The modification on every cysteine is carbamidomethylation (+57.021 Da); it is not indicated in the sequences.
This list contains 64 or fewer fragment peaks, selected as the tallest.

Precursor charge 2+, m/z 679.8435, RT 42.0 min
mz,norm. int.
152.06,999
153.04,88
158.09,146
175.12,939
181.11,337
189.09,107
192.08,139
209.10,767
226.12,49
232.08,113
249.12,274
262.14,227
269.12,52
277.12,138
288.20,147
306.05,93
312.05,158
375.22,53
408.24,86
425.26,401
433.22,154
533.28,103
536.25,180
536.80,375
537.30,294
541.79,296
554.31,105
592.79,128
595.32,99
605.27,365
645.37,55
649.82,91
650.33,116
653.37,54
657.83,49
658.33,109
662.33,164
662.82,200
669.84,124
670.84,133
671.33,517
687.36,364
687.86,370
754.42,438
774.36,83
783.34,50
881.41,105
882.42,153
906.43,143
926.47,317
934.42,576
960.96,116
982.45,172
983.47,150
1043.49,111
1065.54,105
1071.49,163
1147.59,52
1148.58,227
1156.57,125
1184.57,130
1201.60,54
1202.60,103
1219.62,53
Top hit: FERGDTVEHLR
Assignment confidence: 0.99
Modifications: none | Chemical formula: C58H91N19O19 | Monoisotopic mass: 1357.6739 Da | Matched intensity: 48% | Bonds covered: 8 of 10 | Species: Ruegeria pomeroyi
Fragment assignments: 158.09 is y(1)-NH3, 175.12 is y(1), 249.12 is a(2), 277.12 is b(2), 288.20 is y(2), 408.24 is y(3)-NH3, 425.26 is y(3), 433.22 is b(3), 533.28 is y(9)-NH3(2+), 536.25 is b(9)(2+), 541.79 is y(9)(2+), 554.31 is y(4), 592.79 is b(10)(2+), 605.27 is b(5), 653.37 is y(5), 670.84 is parent-H2O(2+), 671.33 is parent-NH3(2+), 754.42 is y(6), 906.43 is a(8), 926.47 is y(8), 934.42 is b(8), 1043.49 is a(9), 1065.54 is y(9)-NH3, 1071.49 is b(9), 1156.57 is a(10), 1184.57 is b(10)

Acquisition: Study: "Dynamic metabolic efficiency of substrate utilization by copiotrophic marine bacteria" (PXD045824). Organisms in this study: Alteromonas macleodii and Ruegeria pomeroyi DSS-3. The sample: strain: DSS-3; material: cells; medium: glucose + acetate. Protease: trypsin. MS used: Orbitrap Fusion.